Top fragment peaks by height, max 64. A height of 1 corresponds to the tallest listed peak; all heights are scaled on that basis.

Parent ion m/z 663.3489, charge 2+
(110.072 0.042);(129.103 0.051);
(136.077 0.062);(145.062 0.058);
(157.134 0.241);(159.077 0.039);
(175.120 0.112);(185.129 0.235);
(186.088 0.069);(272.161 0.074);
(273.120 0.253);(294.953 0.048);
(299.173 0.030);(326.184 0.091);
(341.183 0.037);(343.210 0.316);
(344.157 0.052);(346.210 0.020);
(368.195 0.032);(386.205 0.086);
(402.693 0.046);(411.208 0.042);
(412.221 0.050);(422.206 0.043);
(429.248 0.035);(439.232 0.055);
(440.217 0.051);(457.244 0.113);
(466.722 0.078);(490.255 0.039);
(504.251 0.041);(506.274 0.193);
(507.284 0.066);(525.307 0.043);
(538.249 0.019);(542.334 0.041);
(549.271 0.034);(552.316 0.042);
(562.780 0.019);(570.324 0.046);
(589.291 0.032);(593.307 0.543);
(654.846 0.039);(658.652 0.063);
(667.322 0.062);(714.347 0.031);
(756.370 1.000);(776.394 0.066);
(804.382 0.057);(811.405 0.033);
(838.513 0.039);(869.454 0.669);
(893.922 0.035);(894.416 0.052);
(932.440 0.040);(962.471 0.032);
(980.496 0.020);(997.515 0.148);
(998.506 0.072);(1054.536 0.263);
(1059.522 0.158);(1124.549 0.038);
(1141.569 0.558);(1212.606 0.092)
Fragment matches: 175.12 y1 | 343.21 y3 | 506.27 y4 | 593.31 y5 | 756.37 y6 | 869.45 y7 | 997.52 y8 | 1054.54 y9 | 1141.57 y10 | 1212.61 y11 | 185.13 b2 | 272.16 b3 | 457.24 b5 | 570.32 b6 | 326.18 y3-17 | 980.50 y8-17 | 490.26 y8-18^2 | 1124.55 y10-17 | 562.78 y10-17^2 | 439.23 b5-18 | 440.22 b5-17 | 552.32 b6-18 | 157.13 a2 | 429.25 a5 | 542.33 a6 | 145.06 int. SG | 159.08 int. AS | 186.09 int. GQ | 273.12 int. SGQ | 299.17 int. GQL | 344.16 int. ASGQ | 386.21 int. SGQL | 136.08 imm(Y)
Candidate: LASGQLYSYPAR
Conf.: 99%
Modifications: none; Calculated mass: 1324.6776 Da; Precursor mass error: +4.3 ppm; Backbone bonds with an ion: 10 of 11; Source protein: Zinc finger protein ubi-d4 (DPF2, Q92785); Location: 66-77; Organism: Homo sapiens; Measured neutral mass: 1324.683 Da

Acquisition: The specimen is from Homo sapiens. Fragmentation by HCD.